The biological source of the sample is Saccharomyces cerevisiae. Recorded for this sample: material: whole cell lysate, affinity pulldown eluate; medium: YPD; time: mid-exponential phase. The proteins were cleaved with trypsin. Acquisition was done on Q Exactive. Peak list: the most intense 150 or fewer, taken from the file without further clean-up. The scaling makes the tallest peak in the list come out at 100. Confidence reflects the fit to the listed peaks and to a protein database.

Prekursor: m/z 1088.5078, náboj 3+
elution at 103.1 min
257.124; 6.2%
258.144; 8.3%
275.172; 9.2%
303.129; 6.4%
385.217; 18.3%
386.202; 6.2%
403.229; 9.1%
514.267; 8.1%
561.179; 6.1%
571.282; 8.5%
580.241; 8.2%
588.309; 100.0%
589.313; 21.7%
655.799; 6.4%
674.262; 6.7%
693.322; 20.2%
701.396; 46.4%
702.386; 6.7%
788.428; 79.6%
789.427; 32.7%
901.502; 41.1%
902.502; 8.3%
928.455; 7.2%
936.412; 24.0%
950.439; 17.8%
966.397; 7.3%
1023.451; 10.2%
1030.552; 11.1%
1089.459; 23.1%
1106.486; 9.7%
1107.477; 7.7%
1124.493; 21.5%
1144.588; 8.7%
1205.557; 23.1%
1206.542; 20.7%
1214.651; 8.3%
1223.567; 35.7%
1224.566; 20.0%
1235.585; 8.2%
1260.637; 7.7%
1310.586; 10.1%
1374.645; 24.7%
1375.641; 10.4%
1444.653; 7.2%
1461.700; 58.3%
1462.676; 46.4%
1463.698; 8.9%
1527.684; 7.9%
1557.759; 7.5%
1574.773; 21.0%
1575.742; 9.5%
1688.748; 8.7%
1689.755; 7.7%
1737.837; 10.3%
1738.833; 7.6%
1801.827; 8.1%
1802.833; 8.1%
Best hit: VNNDHINESTVSSQYLSDDNELSLGQQQK via the M+1 peak - 90%
Modified residues: none
Matched intensity: 82%
Cleavages seen: 19 of 28
Neutral mass: 3262.502 Da (M+1 peak)
Residues the ladder does not order: V1-H5, N7-E8, S13-Q14, G25-Q26, Q28-K29
Peak assignments:
588.309	y5
788.428	y7
1461.700	y13
701.396	y6
901.502	y8
1223.567	b11
789.427	y7 13C
1374.645	y12
936.412	b8
1205.557	b11-H2O
589.313	y5 13C
1124.493	b10
1574.773	y14
1206.542	b11-NH3
693.322	b6
1224.566	b11 13C
385.217	y3-H2O
1030.552	y9
1375.641	y12 13C
1737.837	y15
1023.451	b9
1310.586	b12
1106.486	b10-H2O
275.172	y2
403.229	y3
1688.748	b15
1144.588	y10
571.282	y5-NH3
902.502	y8 13C
258.144	y2-NH3
580.241	b5
1801.827	b16
1802.833	b16 13C
514.267	y4-NH3
1689.755	b15 13C
1738.833	y15 13C
1557.759	y14-NH3
1444.653	y13-NH3
655.799	b12²⁺
303.129	int. SSQ
257.124	int. QQ
386.202	y3-NH3